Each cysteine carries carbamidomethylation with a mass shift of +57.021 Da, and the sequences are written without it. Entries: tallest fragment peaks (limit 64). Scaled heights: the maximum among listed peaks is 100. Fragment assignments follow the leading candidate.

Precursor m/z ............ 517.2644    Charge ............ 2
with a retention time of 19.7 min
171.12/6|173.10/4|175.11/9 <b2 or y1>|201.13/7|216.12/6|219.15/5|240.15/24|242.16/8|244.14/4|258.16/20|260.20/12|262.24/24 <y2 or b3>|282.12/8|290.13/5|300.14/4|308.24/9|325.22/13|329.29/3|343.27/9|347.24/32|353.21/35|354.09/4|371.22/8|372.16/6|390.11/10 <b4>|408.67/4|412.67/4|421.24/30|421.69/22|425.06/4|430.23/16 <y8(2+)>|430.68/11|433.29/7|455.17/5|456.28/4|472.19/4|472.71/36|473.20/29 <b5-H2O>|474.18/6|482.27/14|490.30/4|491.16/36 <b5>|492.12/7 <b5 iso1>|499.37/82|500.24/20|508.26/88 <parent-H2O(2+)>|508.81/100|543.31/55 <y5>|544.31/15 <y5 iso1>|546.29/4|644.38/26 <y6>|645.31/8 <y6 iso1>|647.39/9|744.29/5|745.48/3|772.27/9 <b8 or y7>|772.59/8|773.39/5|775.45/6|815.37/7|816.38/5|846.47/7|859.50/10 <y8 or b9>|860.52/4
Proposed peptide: SSSQTPAISR
Probability correct: 99%
Modifications: none; Error: -5.5 ppm; Explained intensity: 34%; Bonds covered: 3 of 9; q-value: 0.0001; Protein match: Uncharacterized protein (AB1Y20_003823, A0AB34J6A3); Protein positions: 271-280

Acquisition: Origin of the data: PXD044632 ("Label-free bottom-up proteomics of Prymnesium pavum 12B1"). Organism of origin: Prymnesium parvum. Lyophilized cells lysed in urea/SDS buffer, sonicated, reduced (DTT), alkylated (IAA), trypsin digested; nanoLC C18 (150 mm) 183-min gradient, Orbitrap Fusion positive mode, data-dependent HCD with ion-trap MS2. Conditions of this sample: strain: 12B1; material: lyophilized cell pellet; extract: tryptic peptides (urea/SDS lysate). For digestion, trypsin was used. MS2 spectra: CID, acquired on Orbitrap Fusion. Expect fragment mass errors of up to 0.5 m/z.